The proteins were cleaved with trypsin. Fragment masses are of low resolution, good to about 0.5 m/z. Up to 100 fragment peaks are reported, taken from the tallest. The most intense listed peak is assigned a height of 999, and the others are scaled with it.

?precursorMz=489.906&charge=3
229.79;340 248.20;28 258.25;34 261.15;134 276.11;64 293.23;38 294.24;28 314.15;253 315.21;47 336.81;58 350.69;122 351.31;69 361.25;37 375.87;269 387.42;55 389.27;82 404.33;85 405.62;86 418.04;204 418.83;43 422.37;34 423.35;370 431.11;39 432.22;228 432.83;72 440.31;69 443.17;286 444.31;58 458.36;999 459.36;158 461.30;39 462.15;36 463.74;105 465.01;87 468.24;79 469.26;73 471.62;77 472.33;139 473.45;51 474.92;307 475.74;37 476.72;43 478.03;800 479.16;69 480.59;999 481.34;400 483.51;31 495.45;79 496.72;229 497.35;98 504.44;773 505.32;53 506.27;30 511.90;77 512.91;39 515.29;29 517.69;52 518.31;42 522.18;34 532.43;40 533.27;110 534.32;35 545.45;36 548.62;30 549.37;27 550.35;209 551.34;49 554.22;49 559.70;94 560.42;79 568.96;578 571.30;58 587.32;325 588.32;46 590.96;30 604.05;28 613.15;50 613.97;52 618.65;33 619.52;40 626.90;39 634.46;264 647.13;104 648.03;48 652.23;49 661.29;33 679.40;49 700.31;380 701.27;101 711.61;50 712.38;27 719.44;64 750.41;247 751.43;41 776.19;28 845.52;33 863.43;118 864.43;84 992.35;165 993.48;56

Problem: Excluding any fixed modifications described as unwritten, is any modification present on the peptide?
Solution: No, none.

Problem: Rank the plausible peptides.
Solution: EAMEKEYEPLTK
Match probability: 99%
Next best: n/a

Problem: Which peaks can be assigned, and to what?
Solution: {"y4^2": 229.79, "y2": 248.20, "b3-H2O": 314.15, "b6-H2O^2": 350.69, "y3": 361.25, "y6^2": 375.87, "y10^3": 423.35, "b4-H2O": 443.17, "b4-H2O isotope": 444.31, "y4": 458.36, "y4 isotope": 459.36, "b4": 461.30, "b8-H2O^2": 496.72, "y8^2": 504.44, "y9^2": 568.96, "y5": 587.32, "y5 isotope": 588.32, "y10^2": 634.46, "y6": 750.41, "y6 isotope": 751.43, "b7-H2O": 863.43, "b7-H2O isotope": 864.43, "b8-H2O": 992.35, "b8-H2O isotope": 993.48}

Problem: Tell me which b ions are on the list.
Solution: b4.

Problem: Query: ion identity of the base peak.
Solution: The ion observed at m/z 458.36 is y4. It represents the last 4 residues (PLTK), charge 1+.

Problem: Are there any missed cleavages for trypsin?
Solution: Yes: after K5 (1 in all).